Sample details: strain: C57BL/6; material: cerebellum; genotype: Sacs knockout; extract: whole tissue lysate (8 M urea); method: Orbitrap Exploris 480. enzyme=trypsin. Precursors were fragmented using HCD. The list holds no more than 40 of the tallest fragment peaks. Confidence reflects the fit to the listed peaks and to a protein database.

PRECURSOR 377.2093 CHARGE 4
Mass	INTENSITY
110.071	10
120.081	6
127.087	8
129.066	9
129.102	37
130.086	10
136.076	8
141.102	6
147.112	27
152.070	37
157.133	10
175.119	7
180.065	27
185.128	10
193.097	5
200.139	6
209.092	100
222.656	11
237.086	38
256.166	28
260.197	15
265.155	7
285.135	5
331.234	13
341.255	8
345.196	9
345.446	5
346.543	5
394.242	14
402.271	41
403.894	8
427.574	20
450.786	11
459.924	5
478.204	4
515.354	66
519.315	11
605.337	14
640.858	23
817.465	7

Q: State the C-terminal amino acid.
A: The residue is arginine (R).

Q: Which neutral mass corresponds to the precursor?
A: Evaluating 4 × (m/z − 1.00728) gives 1504.808 Da.

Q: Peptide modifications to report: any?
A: None to report.

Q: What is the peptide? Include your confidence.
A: AGPAGDHITLELRR [confident]

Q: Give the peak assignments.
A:
  110.071 imm. H
  129.066 b2
  175.119 y1
  222.656 y3++
  345.196 y12++++
  345.446 y12++++ iso1
  346.543 y8+++
  394.242 y6++
  403.894 y10+++
  427.574 y11+++
  450.786 y7++
  459.924 y12+++
  478.204 internal-PAGDH
  519.315 y8++
  605.337 y10++
  640.858 y11++